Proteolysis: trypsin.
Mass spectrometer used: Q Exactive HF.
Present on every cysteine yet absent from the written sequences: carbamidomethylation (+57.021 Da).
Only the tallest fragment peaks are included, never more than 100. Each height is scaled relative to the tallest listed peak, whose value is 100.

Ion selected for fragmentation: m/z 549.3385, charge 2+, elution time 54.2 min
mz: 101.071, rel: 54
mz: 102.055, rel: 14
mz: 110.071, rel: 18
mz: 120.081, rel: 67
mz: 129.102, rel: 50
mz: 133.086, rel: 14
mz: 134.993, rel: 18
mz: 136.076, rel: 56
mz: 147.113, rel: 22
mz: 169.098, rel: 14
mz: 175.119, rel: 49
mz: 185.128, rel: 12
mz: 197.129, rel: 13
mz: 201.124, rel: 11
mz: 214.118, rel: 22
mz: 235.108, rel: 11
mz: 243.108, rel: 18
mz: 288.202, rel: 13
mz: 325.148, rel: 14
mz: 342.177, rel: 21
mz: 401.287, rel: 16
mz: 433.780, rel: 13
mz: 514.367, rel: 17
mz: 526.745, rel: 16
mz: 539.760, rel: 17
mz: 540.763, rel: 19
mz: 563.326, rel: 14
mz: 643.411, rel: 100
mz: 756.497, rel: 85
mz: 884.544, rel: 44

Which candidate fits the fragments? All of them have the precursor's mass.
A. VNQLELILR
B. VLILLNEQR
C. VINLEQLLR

The answer is A.

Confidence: 99%
Explained peaks: 643.411: y5; 756.497: y6; 101.071: immonium Q; 175.119: y1; 214.118: b2; 342.177: b3; 243.108: int NQ; 514.367: y4; 401.287: y3; 102.055: immonium E; 325.148: b3-17; 433.780: y7-18^2+; 288.202: y2